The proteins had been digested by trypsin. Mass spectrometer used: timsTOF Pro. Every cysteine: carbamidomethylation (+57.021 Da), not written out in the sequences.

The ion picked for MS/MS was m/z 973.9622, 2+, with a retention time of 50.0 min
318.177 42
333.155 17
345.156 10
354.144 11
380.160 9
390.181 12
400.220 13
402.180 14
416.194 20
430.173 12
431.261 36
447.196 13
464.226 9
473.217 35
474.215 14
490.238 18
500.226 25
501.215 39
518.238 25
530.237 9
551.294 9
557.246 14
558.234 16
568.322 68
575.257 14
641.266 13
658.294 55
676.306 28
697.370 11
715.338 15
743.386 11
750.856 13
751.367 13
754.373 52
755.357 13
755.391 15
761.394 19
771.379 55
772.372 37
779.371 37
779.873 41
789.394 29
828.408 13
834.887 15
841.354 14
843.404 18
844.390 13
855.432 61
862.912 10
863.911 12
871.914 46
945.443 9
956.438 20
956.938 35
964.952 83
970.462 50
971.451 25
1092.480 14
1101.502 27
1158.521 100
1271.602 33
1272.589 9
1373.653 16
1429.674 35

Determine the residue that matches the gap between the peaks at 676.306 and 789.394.
They sit 113.088 apart, and that matches leucine or isoleucine (L/I) (residue mass 113.084).

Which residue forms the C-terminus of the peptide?
Lysine (K).

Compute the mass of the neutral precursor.
1945.910 Da = 2 × (m/z − 1.00728).

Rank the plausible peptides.
GFGQGAGTLGMDTGEHLGNK, 0.99

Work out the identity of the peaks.
y11 at 1158.521 | precursor-H2O++ at 964.952 | y5 at 568.322 | y8 at 855.432 | b8-H2O at 658.294 | b9-H2O at 771.379 | y7 at 754.373 | y9 at 970.462 | y18++ at 871.914 | y3 at 318.177 | y16++ isotope at 779.873 | b6-NH3 at 501.215 | y16++ at 779.371 | b9-NH3 at 772.372 | y4 at 431.261 | y14 at 1429.674 | y12 at 1271.602 | b9 at 789.394 | b8 at 676.306 | y10 at 1101.502 | b6-H2O at 500.226 | b6 at 518.238 | a9 at 761.394 | y17++ at 843.404 | a6 at 490.238 | internal-FGQ at 333.155 | b7-NH3 at 558.234 | y14++ at 715.338 | b18-H2O++ at 834.887 | b12 at 1092.480 | b7-H2O at 557.246 | b7 at 575.257 | y15++ at 750.856 | b10-H2O at 828.408 | b5 at 447.196 | b4 at 390.181 | b5-NH3 at 430.173 | y6 at 697.370 | y18-H2O++ at 862.912 | y19++ at 945.443 | y5-NH3 at 551.294